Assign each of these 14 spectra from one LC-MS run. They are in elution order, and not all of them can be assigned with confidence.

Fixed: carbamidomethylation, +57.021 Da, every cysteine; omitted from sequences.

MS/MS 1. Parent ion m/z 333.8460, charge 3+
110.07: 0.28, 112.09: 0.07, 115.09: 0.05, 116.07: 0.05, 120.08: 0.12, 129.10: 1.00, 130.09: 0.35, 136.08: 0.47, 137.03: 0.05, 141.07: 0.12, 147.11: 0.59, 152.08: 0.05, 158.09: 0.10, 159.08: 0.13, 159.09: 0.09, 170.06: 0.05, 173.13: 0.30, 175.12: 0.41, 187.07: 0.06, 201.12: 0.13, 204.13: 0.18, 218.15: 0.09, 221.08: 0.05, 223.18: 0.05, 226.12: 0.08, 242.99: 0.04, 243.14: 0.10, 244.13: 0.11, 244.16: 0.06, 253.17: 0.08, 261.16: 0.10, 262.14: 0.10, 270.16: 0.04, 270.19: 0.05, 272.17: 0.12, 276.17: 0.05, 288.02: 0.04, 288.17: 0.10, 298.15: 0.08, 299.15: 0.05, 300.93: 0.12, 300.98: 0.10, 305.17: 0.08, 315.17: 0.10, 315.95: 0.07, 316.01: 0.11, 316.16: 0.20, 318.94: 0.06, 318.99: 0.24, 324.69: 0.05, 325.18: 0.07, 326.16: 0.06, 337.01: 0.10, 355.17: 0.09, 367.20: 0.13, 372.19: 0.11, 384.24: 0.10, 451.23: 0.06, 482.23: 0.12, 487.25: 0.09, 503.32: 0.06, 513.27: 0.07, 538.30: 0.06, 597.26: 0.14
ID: IRNEPENK (80%)
Identified fragments: 112.09 is immonium R-NH3; 129.10 is y1-H2O+; 130.09 is y1-NH3+; 147.11 is y1+; 243.14 is y2-H2O+; 244.13 is y4++; 253.17 is b2-NH3+; 261.16 is y2+; 270.19 is b2+; 372.19 is y3-H2O+; 384.24 is b3+; 487.25 is y4+; 513.27 is b4+

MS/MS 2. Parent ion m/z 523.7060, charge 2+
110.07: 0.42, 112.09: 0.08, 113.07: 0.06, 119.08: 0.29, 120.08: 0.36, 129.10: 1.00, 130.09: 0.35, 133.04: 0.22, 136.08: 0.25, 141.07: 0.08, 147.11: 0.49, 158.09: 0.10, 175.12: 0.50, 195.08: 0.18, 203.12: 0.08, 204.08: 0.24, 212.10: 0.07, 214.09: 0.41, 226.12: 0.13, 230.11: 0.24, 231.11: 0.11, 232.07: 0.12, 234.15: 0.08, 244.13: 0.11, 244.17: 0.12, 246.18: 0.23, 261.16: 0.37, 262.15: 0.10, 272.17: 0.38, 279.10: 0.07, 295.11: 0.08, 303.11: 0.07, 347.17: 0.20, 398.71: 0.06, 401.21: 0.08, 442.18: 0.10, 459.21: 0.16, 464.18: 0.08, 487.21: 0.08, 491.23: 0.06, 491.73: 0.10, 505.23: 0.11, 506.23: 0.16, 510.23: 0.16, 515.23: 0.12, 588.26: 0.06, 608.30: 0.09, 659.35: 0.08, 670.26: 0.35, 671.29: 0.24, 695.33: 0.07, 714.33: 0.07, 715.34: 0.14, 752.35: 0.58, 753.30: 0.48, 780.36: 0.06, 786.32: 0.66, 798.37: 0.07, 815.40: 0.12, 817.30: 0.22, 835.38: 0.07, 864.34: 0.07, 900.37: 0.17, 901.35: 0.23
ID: TQM(ox)CYGDR (85%)
Theoretical neutral mass: 1045.3957 Da
Intensity explained: 23%
Order taken from the database: T1-Q2, G6-D7
Identified fragments: 112.09 is immonium R-NH3; 133.04 is immonium C(cam); 136.08 is immonium Y; 158.09 is y1-NH3+; 175.12 is y1+; 212.10 is b2-H2O+; 230.11 is b2+; 347.17 is y3+; 464.18 is y7-H2O++; 510.23 is y4+; 670.26 is y5+; 753.30 is y6-CH4SO+; 817.30 is y6+

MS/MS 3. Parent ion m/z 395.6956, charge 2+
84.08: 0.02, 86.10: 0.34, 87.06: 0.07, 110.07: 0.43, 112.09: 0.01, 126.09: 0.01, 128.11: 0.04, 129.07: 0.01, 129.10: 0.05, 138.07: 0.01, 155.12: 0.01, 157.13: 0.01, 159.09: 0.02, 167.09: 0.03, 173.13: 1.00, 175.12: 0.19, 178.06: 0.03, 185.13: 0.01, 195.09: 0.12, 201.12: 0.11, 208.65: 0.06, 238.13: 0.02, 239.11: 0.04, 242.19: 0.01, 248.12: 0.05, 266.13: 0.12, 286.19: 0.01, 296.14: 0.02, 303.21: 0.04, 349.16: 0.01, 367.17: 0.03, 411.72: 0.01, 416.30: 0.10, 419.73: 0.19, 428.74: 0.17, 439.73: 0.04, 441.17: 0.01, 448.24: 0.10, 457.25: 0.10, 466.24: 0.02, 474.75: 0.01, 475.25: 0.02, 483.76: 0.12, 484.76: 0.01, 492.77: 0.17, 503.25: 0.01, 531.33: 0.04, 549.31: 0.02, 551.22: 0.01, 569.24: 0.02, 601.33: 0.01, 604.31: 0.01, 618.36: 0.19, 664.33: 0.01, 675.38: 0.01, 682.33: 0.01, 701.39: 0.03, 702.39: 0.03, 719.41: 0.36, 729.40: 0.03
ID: unknown
A peptide near this m/z would explain some peaks: SLAGHTSDLKR [z=3] - 175.12 is y1+; 201.12 is b2+; 303.21 is y2+; 416.30 is y3+; 466.24 is b5+; 531.33 is y4+; 618.36 is y5+; 719.41 is y6+

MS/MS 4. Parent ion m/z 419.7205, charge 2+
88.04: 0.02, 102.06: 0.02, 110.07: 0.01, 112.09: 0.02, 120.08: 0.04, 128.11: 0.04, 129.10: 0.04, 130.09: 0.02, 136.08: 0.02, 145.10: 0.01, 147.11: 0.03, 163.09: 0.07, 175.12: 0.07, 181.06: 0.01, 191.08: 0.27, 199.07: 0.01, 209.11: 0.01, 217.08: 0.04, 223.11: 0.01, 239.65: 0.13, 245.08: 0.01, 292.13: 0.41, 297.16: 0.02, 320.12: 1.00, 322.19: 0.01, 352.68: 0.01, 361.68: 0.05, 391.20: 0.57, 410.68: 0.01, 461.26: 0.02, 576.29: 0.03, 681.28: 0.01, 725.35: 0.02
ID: ISNFETK (40%)
Identified fragments: 102.06 is immonium E; 120.08 is immonium F; 129.10 is y1-H2O+; 130.09 is y1-NH3+; 147.11 is y1+; 725.35 is y6+

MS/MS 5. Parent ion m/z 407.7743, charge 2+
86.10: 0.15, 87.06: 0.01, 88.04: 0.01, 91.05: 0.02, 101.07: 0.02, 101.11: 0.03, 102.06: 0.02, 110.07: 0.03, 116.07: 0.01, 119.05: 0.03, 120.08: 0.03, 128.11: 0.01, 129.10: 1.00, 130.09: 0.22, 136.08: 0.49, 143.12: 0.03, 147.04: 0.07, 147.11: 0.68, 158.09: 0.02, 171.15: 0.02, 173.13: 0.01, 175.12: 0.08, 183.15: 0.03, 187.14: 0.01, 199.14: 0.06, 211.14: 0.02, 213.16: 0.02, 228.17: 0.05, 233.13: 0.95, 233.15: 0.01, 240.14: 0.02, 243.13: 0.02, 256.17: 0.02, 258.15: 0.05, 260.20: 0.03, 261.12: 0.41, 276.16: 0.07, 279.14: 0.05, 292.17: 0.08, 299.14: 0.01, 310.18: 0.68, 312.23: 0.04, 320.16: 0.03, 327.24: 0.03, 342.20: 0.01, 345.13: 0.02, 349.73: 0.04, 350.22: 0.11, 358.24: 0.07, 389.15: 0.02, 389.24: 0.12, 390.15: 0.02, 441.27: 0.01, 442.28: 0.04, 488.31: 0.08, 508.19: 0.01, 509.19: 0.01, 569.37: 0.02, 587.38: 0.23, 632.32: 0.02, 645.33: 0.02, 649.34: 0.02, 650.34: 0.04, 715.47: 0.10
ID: VKVVLEK (95%)
Theoretical neutral mass: 813.5324 Da
Intensity explained: 45%
Order taken from the database: none
Identified fragments: 86.10 is immonium L/I; 101.11 is immonium K; 102.06 is immonium E; 129.10 is y1-H2O+; 130.09 is y1-NH3+; 147.11 is y1+; 211.14 is b2-NH3+; 228.17 is b2+; 258.15 is y2-H2O+; 276.16 is y2+; 312.23 is int VVL; 327.24 is b3+; 342.20 is int VLE; 349.73 is y6-NH3++; 358.24 is y6++; 389.24 is y3+; 441.27 is int VVLE; 488.31 is y4+; 569.37 is y5-H2O+; 587.38 is y5+; 715.47 is y6+

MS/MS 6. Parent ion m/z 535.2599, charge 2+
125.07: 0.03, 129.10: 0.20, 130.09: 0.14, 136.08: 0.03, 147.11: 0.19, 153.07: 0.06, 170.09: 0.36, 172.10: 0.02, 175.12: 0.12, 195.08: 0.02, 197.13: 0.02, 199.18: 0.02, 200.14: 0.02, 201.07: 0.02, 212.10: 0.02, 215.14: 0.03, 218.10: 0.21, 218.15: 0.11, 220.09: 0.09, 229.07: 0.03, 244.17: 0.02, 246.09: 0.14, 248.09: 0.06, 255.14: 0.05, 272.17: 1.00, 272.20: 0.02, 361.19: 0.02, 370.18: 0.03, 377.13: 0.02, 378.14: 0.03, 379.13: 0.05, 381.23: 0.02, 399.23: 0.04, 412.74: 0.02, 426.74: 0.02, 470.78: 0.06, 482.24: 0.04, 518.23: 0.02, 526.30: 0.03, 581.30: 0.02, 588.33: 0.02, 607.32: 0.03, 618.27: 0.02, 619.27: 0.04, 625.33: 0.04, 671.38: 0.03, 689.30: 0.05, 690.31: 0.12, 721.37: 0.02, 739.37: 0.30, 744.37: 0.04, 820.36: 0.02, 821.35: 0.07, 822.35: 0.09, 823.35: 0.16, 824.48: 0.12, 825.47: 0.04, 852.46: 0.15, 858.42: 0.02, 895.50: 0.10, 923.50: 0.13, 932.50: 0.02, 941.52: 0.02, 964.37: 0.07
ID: NPNYVYGSR (70%)
Identified fragments: 136.08 is immonium Y; 175.12 is y1+; 195.08 is b2-NH3+; 212.10 is b2+; 482.24 is y4+; 581.30 is y5+; 744.37 is y6+; 858.42 is y7+

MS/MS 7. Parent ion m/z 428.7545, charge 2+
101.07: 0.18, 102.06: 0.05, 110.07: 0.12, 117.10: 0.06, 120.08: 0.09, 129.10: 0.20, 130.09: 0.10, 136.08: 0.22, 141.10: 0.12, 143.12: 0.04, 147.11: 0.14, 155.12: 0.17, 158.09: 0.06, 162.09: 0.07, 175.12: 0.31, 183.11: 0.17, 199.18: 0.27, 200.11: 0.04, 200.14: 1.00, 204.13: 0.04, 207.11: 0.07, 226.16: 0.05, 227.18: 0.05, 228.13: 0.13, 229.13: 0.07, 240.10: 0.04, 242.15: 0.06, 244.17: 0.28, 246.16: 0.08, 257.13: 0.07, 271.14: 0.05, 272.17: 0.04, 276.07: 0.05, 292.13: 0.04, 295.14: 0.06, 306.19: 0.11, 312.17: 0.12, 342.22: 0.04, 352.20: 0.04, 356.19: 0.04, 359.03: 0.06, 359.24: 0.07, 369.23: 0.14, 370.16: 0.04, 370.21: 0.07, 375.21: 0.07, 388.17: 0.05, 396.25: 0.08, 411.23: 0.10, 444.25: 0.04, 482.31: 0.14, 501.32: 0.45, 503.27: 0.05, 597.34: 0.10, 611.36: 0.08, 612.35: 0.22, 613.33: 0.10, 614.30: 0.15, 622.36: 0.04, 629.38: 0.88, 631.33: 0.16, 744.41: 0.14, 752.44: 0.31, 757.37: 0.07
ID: NIQAALAR (70%)
Identified fragments: 101.07 is immonium Q; 158.09 is y1-NH3+; 175.12 is y1+; 200.14 is a2+; 228.13 is b2+; 229.13 is y2-NH3+; 246.16 is y2+; 271.14 is int QAA; 342.22 is y3-NH3+; 356.19 is b3+; 359.24 is y3+; 501.32 is y5+; 612.35 is y6-NH3+; 629.38 is y6+

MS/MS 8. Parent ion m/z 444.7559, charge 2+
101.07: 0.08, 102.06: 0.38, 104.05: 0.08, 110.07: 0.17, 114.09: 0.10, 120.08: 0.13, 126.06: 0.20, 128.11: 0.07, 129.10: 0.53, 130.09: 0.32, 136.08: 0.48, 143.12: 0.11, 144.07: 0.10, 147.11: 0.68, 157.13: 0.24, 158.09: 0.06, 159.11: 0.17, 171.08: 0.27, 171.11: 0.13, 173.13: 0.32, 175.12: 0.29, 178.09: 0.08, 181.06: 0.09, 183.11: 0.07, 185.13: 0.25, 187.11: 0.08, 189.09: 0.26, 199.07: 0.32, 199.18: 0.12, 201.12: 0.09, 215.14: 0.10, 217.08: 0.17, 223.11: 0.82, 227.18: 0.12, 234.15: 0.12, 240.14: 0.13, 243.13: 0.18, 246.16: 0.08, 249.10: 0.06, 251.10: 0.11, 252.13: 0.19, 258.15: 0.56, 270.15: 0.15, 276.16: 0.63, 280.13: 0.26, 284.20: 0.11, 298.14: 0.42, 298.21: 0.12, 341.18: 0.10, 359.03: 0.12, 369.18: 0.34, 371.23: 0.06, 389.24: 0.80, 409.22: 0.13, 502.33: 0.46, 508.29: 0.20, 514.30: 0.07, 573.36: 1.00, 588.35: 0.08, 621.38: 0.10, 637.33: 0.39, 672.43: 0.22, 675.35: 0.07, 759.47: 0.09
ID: ESVAIIEK (99%)
Theoretical neutral mass: 887.4964 Da
Intensity explained: 60%
Order taken from the database: none
Identified fragments: 102.06 is a1+; 129.10 is y1-H2O+; 130.09 is y1-NH3+; 143.12 is int VA-CO; 147.11 is y1+; 157.13 is int AI-CO; 159.11 is int SV-CO; 171.11 is int VA; 185.13 is int AI; 187.11 is int SV; 189.09 is a2+; 199.07 is b2-H2O+; 199.18 is int II-CO; 215.14 is int IE-CO; 217.08 is b2+; 227.18 is int II; 243.13 is int IE; 258.15 is y2-H2O+; 276.16 is y2+; 284.20 is int VAI; 298.14 is b3-H2O+; 369.18 is b4-H2O+; 371.23 is y3-H2O+; 389.24 is y3+; 502.33 is y4+; 573.36 is y5+; 672.43 is y6+; 759.47 is y7+

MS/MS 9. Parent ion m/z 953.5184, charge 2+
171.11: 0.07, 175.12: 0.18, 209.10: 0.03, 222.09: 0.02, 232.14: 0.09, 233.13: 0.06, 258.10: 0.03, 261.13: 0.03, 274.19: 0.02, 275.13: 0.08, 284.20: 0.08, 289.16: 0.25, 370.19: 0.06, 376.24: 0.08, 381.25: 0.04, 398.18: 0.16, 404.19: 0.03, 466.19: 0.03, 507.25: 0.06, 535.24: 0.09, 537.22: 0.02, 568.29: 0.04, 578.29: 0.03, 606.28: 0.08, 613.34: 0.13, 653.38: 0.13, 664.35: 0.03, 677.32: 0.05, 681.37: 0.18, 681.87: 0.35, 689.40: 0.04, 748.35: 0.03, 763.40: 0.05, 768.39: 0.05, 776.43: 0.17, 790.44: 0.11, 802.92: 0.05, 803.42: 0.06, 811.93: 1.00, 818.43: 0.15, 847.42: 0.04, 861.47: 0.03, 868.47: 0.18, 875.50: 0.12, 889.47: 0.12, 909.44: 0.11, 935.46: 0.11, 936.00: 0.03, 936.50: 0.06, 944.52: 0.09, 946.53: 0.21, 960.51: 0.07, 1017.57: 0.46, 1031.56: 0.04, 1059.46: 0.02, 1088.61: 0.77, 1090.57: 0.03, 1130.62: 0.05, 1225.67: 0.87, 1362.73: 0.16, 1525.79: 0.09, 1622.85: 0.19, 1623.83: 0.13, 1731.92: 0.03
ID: not identified

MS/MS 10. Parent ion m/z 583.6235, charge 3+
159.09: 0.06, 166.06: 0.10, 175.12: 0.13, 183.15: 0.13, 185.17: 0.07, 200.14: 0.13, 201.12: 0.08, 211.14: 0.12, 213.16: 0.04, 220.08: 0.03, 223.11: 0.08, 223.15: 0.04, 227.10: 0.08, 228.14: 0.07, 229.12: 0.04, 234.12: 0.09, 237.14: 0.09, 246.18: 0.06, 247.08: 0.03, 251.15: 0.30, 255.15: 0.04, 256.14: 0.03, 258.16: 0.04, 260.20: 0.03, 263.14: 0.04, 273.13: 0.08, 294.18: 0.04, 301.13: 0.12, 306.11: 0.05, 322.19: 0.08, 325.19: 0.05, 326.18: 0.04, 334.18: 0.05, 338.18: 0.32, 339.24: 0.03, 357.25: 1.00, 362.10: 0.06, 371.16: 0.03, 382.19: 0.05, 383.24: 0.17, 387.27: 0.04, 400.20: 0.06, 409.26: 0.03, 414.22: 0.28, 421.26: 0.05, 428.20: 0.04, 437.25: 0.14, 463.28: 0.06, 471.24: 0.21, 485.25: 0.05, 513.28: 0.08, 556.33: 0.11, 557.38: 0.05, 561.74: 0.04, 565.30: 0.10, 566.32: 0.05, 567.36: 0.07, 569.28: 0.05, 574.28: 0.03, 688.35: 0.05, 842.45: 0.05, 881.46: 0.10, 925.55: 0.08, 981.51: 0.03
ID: MDDISDFPQSQKPLK (55%)
Identified fragments: 247.08 is b2+; 260.20 is y2+; 339.24 is y3-H2O+; 357.25 is y3+; 362.10 is b3+; 463.28 is y8++; 925.55 is y8+

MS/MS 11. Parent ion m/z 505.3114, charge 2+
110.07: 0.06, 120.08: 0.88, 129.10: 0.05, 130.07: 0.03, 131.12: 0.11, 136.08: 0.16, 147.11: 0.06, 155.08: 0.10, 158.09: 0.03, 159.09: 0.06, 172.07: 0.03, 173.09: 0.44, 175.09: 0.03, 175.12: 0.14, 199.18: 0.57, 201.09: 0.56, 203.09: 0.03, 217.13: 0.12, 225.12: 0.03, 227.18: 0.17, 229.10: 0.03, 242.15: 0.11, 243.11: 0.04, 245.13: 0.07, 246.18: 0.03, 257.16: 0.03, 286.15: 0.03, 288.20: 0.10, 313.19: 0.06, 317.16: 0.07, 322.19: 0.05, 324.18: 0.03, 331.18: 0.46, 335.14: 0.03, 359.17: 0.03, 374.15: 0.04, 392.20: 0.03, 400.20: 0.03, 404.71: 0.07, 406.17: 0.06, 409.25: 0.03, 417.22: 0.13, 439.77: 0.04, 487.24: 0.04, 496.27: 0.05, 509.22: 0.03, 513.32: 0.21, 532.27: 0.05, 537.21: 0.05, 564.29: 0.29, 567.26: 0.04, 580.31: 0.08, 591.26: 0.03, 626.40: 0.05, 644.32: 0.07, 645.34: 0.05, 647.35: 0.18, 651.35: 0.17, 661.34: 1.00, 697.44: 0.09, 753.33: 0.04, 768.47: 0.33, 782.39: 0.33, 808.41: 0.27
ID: LQAAIPAAVR (70%)
Identified fragments: 158.09 is y1-NH3+; 175.12 is y1+; 225.12 is b2-NH3+; 242.15 is b2+; 257.16 is y5++; 313.19 is b3+; 513.32 is y5+; 626.40 is y6+; 697.44 is y7+; 768.47 is y8+
Apparently also in the isolation window: LIMAGNYVK [z=2] - 147.11 is y1+; 227.18 is b2+; 246.18 is y2+; 409.25 is y3+; 580.31 is y5+; 651.35 is y6+; 782.39 is y7+

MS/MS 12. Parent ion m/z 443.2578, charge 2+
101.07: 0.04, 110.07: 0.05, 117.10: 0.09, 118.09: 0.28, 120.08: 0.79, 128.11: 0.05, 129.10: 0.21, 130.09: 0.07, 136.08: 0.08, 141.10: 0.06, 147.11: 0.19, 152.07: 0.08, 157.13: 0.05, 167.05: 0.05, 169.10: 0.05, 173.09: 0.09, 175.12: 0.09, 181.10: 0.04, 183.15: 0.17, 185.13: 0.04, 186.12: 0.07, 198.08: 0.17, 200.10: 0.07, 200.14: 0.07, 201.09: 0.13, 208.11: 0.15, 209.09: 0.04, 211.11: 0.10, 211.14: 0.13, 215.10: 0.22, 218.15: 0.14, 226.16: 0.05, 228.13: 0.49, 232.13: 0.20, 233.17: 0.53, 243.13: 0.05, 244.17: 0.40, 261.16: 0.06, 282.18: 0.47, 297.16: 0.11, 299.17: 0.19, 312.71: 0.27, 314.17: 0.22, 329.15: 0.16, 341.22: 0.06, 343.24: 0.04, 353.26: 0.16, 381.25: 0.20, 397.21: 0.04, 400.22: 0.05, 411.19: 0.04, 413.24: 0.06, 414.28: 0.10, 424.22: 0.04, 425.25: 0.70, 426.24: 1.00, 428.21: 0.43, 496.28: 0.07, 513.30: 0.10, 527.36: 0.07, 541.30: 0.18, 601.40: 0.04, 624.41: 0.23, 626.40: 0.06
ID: VQAEILNV (90%)
Theoretical neutral mass: 884.4967 Da
Intensity explained: 26%
Order taken from the database: V1-Q2
Identified fragments: 101.07 is immonium Q; 118.09 is y1+; 200.14 is a2+; 211.11 is b2-NH3+; 215.10 is y2-NH3+; 228.13 is b2+; 232.13 is y2+; 299.17 is b3+; 314.17 is int AEI; 329.15 is int QAE; 341.22 is int ILN; 400.22 is a4+; 411.19 is b4-NH3+; 428.21 is b4+; 513.30 is a5+; 541.30 is b5+

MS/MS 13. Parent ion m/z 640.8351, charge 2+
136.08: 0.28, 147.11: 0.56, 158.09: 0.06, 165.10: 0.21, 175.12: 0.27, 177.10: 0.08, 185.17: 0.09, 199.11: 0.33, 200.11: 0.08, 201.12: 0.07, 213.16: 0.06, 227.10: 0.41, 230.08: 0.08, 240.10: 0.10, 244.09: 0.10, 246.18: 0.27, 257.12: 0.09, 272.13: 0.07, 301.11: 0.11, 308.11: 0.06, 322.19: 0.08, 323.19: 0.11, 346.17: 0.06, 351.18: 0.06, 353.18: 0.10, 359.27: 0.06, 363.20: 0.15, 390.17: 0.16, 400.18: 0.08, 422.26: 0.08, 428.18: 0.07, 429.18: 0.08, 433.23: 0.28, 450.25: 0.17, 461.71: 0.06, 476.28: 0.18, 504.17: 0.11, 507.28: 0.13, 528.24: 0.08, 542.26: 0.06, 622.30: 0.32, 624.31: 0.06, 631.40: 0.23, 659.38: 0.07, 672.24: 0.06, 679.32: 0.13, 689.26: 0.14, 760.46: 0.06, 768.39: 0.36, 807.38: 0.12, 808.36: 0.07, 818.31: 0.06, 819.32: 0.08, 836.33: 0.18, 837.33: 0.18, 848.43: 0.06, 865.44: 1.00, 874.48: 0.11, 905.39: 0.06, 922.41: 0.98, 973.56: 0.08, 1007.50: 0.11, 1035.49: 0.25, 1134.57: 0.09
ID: not identified

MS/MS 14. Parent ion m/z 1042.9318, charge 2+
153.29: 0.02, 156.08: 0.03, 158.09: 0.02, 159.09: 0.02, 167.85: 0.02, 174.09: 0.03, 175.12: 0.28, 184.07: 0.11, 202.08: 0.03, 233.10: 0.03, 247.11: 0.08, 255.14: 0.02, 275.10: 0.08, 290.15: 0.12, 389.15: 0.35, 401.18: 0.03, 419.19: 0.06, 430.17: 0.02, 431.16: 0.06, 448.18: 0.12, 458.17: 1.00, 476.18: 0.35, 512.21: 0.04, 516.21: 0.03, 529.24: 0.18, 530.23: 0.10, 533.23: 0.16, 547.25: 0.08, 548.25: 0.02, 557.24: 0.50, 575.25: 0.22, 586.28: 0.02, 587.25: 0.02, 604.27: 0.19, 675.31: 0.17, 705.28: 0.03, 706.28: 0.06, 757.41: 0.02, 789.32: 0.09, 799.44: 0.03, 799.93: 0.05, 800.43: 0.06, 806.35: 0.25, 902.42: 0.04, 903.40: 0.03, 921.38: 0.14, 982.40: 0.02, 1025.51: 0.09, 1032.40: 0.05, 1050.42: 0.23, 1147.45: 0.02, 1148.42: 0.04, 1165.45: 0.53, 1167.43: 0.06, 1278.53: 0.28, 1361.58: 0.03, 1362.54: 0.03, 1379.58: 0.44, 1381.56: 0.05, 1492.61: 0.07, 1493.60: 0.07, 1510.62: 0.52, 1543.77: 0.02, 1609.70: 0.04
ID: unassigned

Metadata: Organism(s): Bombyx mori. Sample conditions: material: whole animal; time: pupa, day 3 post-pupation; stage: pupa. The sample was digested using trypsin. The instrument was Orbitrap Exploris 480, and the fragmentation method was HCD.